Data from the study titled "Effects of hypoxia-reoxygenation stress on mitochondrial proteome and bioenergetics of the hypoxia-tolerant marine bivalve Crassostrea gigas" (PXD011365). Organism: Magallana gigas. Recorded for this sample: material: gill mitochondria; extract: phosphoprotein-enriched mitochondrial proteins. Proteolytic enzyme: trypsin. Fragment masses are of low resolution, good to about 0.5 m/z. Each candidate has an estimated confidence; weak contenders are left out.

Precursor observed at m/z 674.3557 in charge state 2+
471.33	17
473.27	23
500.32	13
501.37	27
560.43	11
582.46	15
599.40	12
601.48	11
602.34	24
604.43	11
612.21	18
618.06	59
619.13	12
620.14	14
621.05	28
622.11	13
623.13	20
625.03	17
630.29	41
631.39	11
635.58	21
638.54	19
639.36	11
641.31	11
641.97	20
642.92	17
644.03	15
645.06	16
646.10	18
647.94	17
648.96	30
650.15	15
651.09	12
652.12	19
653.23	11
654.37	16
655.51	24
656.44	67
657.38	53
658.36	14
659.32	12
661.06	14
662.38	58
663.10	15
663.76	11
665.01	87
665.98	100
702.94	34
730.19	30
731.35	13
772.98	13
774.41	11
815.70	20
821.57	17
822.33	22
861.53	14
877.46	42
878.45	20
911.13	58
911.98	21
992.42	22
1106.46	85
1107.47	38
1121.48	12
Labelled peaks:
| m/z | ion |
|---|---|
| 471.33 | b4 |
| 473.27 | y4 |
| 602.34 | y5 |
| 618.06 | y10^2+ or b5 |
| 665.01 | parent-18^2+ |
| 730.19 | y6 |
| 731.35 | y6 13C |
| 877.46 | y7 |
| 878.45 | y7 13C |
| 992.42 | y8 |
| 1106.46 | y9 |
| 1107.47 | y9 13C |
Candidate: LKNDFQEAVQR
Probability correct: 99%
PTMs: none
Mass error: +1.9 ppm
Matched intensity: 29%
Backbone bonds with an ion: 6 of 10